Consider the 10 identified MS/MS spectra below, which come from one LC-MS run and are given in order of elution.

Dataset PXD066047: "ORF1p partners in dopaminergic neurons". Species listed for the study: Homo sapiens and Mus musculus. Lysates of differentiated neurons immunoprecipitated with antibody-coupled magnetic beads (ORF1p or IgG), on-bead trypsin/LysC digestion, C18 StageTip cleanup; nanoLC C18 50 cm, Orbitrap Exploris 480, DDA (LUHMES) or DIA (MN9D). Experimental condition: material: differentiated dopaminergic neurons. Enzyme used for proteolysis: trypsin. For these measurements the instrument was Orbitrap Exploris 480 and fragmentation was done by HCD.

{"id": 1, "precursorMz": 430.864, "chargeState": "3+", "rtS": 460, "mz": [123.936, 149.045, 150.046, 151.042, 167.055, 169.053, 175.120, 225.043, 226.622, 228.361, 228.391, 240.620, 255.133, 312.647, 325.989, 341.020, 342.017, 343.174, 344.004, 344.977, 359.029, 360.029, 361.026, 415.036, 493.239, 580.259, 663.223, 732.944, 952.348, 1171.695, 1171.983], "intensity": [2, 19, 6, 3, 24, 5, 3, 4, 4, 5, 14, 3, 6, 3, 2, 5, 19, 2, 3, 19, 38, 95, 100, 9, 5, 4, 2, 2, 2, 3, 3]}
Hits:
1. GERHGSSSGSSSR | 90%
Share of listed intensity explained: 4%
Protein match: Hornerin (HRNR, Q86YZ3)
Taxon: Homo sapiens
Residues the ladder does not order: G1-R3, G5-S6, G9-S12
Matched peaks:
* 175.120 = y1+
* 493.239 = y5+
* 343.174 = b3+
* 240.620 = b4++
* 312.647 = b6++

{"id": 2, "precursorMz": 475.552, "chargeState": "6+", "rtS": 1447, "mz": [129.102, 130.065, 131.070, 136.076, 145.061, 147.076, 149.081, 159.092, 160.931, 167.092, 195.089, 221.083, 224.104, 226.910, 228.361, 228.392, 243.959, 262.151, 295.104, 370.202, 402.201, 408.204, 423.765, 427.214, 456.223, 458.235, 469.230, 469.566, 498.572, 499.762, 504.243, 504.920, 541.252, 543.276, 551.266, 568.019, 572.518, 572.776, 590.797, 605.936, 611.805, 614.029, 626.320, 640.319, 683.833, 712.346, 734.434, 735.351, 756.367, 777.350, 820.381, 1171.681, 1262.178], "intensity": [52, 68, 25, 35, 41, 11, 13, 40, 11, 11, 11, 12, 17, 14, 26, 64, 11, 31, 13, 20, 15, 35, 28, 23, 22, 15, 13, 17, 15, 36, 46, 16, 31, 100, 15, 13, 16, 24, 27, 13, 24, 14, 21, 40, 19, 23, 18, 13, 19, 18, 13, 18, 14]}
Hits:
1. SGSGWSSSRGPYESGSGHSSGLGHRESR | 90%
Share of listed intensity explained: 42%
Protein match: Hornerin (HRNR, Q86YZ3)
Taxon: Homo sapiens
Residues the ladder does not order: S1-G2, S3-Y12, S20-E26, S27-R28
Matched peaks:
* 262.151 = y2+
* 499.762 = y9++
* 543.276 = y10++
* 611.805 = y11++
* 408.204 = y11+++
* 640.319 = y12++
* 427.214 = y12+++
* 683.833 = y13++
* 456.223 = y13+++
* 712.346 = y14++
* 504.243 = y15+++
* 820.381 = y16++
* 145.061 = b2+
* 167.092 = int(GH-CO)
* 195.089 = int(GH)
* 136.076 = imm(Y)
* 159.092 = imm(W)

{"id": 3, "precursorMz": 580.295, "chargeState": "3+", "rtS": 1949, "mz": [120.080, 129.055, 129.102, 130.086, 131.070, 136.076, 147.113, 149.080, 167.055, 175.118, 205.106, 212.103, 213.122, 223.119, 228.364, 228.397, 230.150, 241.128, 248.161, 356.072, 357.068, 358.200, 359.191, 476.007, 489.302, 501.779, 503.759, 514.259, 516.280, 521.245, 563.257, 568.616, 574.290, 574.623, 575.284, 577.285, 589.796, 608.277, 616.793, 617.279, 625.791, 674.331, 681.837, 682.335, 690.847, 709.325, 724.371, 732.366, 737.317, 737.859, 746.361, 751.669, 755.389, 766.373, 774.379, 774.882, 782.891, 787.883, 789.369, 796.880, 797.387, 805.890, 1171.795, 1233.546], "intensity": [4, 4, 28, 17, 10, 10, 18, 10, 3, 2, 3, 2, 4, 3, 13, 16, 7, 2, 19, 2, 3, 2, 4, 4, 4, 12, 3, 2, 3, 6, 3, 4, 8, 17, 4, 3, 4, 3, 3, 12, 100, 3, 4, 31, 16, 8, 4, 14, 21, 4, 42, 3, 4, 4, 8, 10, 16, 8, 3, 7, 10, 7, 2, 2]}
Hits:
1. RSNYSELREDIQTK | 99%
Share of listed intensity explained: 68%
Protein match: LINE-1 retrotransposable element ORF1 protein (L1RE1, Q9UN81)
Taxon: Homo sapiens
Residues the ladder does not order: R1-Y4, L7-R8, E9-D10
Matched peaks:
* 147.113 = y1+
* 248.161 = y2+
* 489.302 = y4+
* 501.779 = y8++
* 521.245 = b4+
* 608.277 = b5+
* 737.317 = b6+
* 503.759 = b8++
* 625.791 = b10++
* 682.335 = b11++
* 746.361 = b12++
* 796.880 = b13++
* 129.102 = y1-H2O+
* 130.086 = y1-NH3+
* 230.150 = y2-H2O+
* 359.191 = y3-NH3+
* 782.891 = y13-H2O++
* 1233.546 = b10-NH3+
* 616.793 = b10-H2O++
* 617.279 = b10-NH3++
* 787.883 = b13-H2O++
* 709.325 = a6+
* 574.290 = prec-H2O+++
* 574.623 = prec-NH3+++
* 514.259 = int(LRED)
* 136.076 = imm(Y)
* 797.387 = b13++ isotope

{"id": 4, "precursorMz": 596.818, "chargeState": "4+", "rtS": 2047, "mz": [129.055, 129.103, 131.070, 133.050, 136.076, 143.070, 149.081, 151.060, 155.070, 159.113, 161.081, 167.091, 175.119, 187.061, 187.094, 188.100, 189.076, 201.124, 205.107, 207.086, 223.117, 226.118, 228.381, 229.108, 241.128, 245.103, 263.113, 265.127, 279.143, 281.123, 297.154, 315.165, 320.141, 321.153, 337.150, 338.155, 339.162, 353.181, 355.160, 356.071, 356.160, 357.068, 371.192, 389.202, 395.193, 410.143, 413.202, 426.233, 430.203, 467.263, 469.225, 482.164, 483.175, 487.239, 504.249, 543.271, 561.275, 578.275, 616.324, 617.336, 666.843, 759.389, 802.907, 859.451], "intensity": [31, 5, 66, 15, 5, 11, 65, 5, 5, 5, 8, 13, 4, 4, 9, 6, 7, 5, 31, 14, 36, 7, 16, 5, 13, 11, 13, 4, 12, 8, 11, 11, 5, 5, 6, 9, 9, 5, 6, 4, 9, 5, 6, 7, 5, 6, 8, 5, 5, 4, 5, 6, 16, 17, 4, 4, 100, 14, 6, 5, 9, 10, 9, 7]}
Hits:
1. ISPQIQLSGQTEQTQKAGEGKR | 90%
Share of listed intensity explained: 7%
Protein match: Cornulin (CRNN, Q9UBG3)
Taxon: Homo sapiens
Residues the ladder does not order: I1-S2, P3-Q4, I5-Q6, G9-Q10, E12-K16, A17-K21
Matched peaks:
* 175.119 = y1+
* 617.336 = y6+
* 616.324 = y11++
* 666.843 = y12++
* 759.389 = y14++
* 802.907 = y15++
* 859.451 = y16++
* 201.124 = b2+
* 426.233 = b4+

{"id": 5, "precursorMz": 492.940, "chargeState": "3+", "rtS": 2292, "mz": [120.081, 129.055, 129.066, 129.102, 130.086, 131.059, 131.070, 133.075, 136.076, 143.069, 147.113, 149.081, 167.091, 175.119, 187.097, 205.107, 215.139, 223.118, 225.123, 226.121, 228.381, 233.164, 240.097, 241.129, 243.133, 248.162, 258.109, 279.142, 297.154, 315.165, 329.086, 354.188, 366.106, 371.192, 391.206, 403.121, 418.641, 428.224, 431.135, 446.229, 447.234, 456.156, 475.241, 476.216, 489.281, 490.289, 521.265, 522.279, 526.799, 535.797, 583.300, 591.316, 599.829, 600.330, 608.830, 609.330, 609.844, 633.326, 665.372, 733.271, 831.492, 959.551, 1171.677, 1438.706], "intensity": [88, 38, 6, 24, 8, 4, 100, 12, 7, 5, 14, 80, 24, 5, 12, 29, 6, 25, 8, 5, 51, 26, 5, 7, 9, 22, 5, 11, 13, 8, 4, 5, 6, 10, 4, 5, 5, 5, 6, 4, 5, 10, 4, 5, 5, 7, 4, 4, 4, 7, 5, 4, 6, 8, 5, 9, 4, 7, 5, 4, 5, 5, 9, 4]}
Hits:
1. FLEQQNKVLETK | 95%
Share of listed intensity explained: 28%
Residues the ladder does not order: E3-Q4, N6-V8, L9-E10
Matched peaks:
* 147.113 = y1+
* 248.162 = y2+
* 490.289 = y4+
* 831.492 = y7+
* 959.551 = y8+
* 608.830 = y10++
* 665.372 = y11++
* 129.102 = y1-H2O+
* 130.086 = y1-NH3+
* 535.797 = y9-NH3++
* 599.829 = y10-H2O++
* 233.164 = a2+
* 371.192 = int(LEQ)
* 120.081 = imm(F)
* 600.330 = y10-H2O++ isotope

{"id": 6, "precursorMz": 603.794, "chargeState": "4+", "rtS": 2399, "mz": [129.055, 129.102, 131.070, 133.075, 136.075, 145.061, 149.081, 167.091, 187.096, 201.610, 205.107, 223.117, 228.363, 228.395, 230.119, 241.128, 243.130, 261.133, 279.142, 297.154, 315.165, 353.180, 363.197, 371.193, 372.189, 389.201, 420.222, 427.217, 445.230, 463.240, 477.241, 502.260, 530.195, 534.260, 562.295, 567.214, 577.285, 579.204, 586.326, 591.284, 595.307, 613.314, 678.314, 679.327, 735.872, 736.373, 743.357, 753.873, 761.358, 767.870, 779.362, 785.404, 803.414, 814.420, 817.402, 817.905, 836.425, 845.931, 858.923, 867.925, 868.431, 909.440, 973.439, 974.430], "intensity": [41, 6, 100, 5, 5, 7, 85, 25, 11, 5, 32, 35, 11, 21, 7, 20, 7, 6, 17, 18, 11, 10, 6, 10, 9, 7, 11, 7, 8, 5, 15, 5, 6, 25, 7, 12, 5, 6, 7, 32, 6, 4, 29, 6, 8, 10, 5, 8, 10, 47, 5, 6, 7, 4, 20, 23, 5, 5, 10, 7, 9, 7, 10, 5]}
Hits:
1. M[+15.9949]IRAESGPDLRYEVTSGGGGTSR | 90%
Share of listed intensity explained: 31%
Protein match: Desmoplakin (DSP, P15924)
Taxon: Homo sapiens
Residues the ladder does not order: M1-G7, P8-D9, L10-E13, T21-R23
Matched peaks:
* 363.197 = y3+
* 420.222 = y4+
* 477.241 = y5+
* 534.260 = y6+
* 591.284 = y7+
* 678.314 = y8+
* 779.362 = y9+
* 761.358 = b7+
* 973.439 = b9+
* 767.870 = b13++
* 817.402 = b14++
* 867.925 = b15++
* 201.610 = y4-H2O++
* 230.119 = y5-H2O++
* 909.440 = b9-CH4SO+
* 858.923 = b15-H2O++
* 562.295 = int(LRYE)
* 136.075 = imm(Y)
* 817.905 = b14++ isotope
* 868.431 = b15++ isotope

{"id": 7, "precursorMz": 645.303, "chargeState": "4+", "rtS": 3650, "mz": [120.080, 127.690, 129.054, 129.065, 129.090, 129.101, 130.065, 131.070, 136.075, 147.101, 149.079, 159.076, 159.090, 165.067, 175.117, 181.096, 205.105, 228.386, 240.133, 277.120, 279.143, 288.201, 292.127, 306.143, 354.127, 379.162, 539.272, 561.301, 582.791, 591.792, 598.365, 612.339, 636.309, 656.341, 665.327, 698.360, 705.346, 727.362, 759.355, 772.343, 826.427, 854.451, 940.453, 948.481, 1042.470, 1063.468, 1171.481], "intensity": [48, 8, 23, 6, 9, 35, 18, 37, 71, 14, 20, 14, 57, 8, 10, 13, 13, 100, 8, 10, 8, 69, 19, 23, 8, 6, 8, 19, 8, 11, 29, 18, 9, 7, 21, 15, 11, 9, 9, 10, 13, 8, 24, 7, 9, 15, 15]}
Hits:
1. YQKLGDEDNWFEINQHTGDLR | 99%
Share of listed intensity explained: 44%
Protein match: Desmocollin-1 (DSC1, Q08554)
Taxon: Homo sapiens
Residues the ladder does not order: Y1-Q2, K3-D6, E7-N9, E12-I13, N14-Q15, T17-D19
Matched peaks:
* 175.117 = y1+
* 288.201 = y2+
* 561.301 = y5+
* 698.360 = y6+
* 940.453 = y8+
* 591.792 = y10++
* 665.327 = y11++
* 292.127 = b2+
* 705.346 = b6+
* 1063.468 = b9+
* 582.791 = y10-H2O++
* 159.076 = int(TG)
* 120.080 = imm(F)
* 136.075 = imm(Y)
* 159.090 = imm(W)

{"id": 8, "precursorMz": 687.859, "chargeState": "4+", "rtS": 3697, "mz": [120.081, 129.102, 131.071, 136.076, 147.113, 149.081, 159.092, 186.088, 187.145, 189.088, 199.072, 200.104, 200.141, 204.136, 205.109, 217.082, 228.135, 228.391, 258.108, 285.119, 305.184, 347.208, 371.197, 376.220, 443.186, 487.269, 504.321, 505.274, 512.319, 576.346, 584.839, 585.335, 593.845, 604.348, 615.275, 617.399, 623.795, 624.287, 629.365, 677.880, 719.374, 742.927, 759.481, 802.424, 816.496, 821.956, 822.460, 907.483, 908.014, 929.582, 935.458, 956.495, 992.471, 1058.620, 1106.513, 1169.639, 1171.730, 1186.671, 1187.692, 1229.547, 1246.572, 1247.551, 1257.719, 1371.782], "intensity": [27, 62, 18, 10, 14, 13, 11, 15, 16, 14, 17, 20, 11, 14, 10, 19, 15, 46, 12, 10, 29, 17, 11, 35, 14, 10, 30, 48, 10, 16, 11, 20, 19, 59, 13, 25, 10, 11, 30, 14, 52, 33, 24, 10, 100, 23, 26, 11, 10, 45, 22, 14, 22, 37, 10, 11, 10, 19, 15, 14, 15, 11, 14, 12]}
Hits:
1. KAFSAVDTDGNGTINAQELGAALKATGK | 99%
Share of listed intensity explained: 84%
Protein match: Calmodulin-like protein 5 (CALML5, Q9NZT1)
Taxon: Homo sapiens
Residues the ladder does not order: K1-A2, S4-A5, T8-D9, G12-T13
Matched peaks:
* 147.113 = y1+
* 204.136 = y2+
* 305.184 = y3+
* 376.220 = y4+
* 504.321 = y5+
* 617.399 = y6+
* 759.481 = y8+
* 816.496 = y9+
* 929.582 = y10+
* 1058.620 = y11+
* 1186.671 = y12+
* 593.845 = y12++
* 1257.719 = y13+
* 629.365 = y13++
* 1371.782 = y14+
* 742.927 = y15++
* 821.956 = y17++
* 907.483 = y19++
* 200.141 = b2+
* 347.208 = b3+
* 505.274 = b5+
* 604.348 = b6+
* 719.374 = b7+
* 935.458 = b9+
* 992.471 = b10+
* 1106.513 = b11+
* 129.102 = y1-H2O+
* 1169.639 = y12-NH3+
* 584.839 = y12-H2O++
* 585.335 = y12-NH3++
* 677.880 = y14-NH3++
* 956.495 = y20-NH3++
* 487.269 = b5-H2O+
* 802.424 = b8-H2O+
* 1246.572 = b13-H2O+
* 1247.551 = b13-NH3+
* 623.795 = b13-H2O++
* 624.287 = b13-NH3++
* 186.088 = int(NA)
* 189.088 = int(DT-CO)
* 199.072 = int(DT-H2O)
* 200.104 = int(AQ)
* 217.082 = int(DT)
* 228.135 = int(IN)
* 258.108 = int(QE)
* 371.197 = int(QEL)
* 443.186 = int(NAQE)
* 120.081 = imm(F)
* 822.460 = y17++ isotope

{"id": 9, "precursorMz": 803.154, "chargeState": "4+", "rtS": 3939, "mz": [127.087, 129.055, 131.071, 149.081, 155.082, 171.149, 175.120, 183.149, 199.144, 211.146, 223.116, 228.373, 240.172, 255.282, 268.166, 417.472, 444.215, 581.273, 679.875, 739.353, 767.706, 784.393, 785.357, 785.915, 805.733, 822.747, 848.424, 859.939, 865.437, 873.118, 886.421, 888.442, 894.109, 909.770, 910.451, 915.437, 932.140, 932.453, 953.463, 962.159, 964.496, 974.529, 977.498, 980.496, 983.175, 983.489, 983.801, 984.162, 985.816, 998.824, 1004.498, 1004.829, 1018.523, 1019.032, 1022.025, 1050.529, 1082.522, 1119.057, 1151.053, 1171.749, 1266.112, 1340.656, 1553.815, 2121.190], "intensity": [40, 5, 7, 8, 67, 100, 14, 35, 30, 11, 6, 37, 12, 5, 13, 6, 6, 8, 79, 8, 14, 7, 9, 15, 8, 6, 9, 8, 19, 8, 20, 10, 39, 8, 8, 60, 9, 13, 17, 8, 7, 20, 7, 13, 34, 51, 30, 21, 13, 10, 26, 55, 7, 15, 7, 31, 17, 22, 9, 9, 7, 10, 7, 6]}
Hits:
1. VVGPISGADLHGM[+15.9949]LEM[+15.9949]PDLRDGSNVIVTER | 90%
Share of listed intensity explained: 44%
Protein match: Desmoglein-1 (DSG1, Q02413)
Taxon: Homo sapiens
Residues the ladder does not order: G3-I5, G7-L10, G12-M13, L14-M16, P17-D18, L19-D21, G22-E29
Matched peaks:
* 175.120 = y1+
* 974.529 = y9+
* 679.875 = y12++
* 785.915 = y14++
* 980.496 = y17++
* 1082.522 = y19++
* 1151.053 = y20++
* 767.706 = y20+++
* 886.421 = y24+++
* 915.437 = y25+++
* 1004.498 = y28+++
* 199.144 = b2+
* 1050.529 = y19-CH4SO++
* 1119.057 = y20-CH4SO++
* 171.149 = a2+
* 268.166 = int(GPI)
* 1004.829 = y28+++ isotope

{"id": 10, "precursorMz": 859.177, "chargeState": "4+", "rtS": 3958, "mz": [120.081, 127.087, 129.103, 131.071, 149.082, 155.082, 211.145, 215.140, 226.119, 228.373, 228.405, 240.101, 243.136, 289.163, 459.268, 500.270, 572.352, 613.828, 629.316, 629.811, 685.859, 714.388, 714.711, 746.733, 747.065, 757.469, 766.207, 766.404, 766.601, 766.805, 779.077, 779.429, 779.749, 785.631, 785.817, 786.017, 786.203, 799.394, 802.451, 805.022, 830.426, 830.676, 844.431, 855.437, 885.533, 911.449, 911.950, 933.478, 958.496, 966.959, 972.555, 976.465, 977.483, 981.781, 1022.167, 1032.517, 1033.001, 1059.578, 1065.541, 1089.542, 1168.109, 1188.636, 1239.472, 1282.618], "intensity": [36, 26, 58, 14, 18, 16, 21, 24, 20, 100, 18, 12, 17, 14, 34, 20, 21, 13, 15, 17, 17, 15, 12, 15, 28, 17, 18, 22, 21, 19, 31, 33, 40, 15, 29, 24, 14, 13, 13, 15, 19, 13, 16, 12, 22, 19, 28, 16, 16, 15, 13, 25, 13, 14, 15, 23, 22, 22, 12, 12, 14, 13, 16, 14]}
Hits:
1. LEKEIETYHNLLEGGQEDFESSGAGKIGLGGR | 90%
Share of listed intensity explained: 29%
Protein match: Keratin, type I cytoskeletal 9 (KRT9, P35527)
Taxon: Homo sapiens
Residues the ladder does not order: L1-E2, K3-E4, I5-N10, L12-E13, G14-F19, G23-A24, G25-K26, G28-L29, G30-R32
Matched peaks:
* 289.163 = y3+
* 459.268 = y5+
* 572.352 = y6+
* 757.469 = y8+
* 885.533 = y10+
* 972.555 = y11+
* 1059.578 = y12+
* 1188.636 = y13+
* 911.449 = y19++
* 1032.517 = y21++
* 243.136 = b2+
* 500.270 = b4+
* 629.316 = b10++
* 685.859 = b11++
* 966.959 = y20-H2O++
* 855.437 = b15-NH3++
* 215.140 = a2+
* 120.081 = imm(F)
* 911.950 = y19++ isotope